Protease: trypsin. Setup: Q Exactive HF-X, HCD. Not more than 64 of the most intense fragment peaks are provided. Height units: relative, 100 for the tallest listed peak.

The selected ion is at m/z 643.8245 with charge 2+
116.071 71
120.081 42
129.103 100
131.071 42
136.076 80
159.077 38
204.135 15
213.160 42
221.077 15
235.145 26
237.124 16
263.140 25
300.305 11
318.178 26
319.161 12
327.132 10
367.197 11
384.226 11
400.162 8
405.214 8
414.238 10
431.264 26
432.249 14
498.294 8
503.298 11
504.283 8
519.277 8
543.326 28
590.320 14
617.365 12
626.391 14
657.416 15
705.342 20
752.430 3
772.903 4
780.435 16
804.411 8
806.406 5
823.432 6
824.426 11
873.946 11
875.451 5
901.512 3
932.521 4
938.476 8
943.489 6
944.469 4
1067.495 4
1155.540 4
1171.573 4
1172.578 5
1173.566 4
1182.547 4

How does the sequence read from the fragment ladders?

The precursor m/z of 643.8245 at charge 2+ translates to a neutral mass of 1285.634 Da.

b ions read from the N-terminal end; the starting point is a proton (1.007):
b? 405.214: +404.207 = a gap of unknown composition
b? 504.283: +99.069 = V
b? 617.365: +113.082 = L/I
b? 780.435: +163.070 = Y
b? 943.489: +163.054 = Y
b? 1171.573: +228.084 = tentatively M + P, or N + N, order unknown
Gap between the last b ion and the whole peptide (MH+, less water): 97.06 = P

Result: [404.207]VLYY[228.084]P, incomplete where a mass is shown. Mass does not tell L from I, so L stands for either.

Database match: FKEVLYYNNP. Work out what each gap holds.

- FKE: calculated 404.206, observed 404.207
- NN: calculated 228.086, observed 228.084
Calculated mass 1285.634 Da; observed 1285.634 Da.

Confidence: 99%
Assigned peaks:
136.076 imm Y
116.071 y1
120.081 imm F
780.435 b6
617.365 b5
327.132 y3-NH3
504.283 b4
405.214 b3
943.489 b7
1172.578 b9 13C
1171.573 b9